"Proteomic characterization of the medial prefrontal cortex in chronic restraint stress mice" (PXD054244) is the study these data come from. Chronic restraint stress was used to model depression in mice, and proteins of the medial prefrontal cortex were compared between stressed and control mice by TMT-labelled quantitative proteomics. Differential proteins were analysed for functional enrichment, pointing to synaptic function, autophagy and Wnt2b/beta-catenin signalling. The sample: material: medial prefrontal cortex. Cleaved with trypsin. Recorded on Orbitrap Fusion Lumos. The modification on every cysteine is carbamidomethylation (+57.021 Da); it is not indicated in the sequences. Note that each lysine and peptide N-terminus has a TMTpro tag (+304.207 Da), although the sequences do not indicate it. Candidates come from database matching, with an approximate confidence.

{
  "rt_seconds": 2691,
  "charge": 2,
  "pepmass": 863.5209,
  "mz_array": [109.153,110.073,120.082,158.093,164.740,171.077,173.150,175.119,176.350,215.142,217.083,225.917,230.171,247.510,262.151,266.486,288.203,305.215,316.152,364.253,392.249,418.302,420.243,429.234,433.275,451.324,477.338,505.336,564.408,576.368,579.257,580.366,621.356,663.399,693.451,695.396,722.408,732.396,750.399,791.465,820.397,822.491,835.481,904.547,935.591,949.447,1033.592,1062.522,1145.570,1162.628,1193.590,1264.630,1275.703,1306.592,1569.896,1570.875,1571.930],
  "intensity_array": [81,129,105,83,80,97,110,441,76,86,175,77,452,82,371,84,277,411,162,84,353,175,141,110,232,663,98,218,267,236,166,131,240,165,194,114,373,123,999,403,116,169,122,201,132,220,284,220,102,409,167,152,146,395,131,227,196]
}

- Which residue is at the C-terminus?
  K, lysine.

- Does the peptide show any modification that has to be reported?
  No modifications to list.

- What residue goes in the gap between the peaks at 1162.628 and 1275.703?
  A difference of 113.075 is observed; it matches leucine or isoleucine (L/I), residue mass 113.084.

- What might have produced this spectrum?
  1. SLASQLEEIK	0.99

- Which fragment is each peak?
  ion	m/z
intact tag	305.215
a1	364.253
b1	392.249
y1	451.324
a2	477.338
b2	505.336
y2	564.408
b3	576.368
b4	663.399
y3	693.451
b5	791.465
y4	822.491
b6	904.547
y5	935.591
b7	1033.592
b8	1162.628
b9	1275.703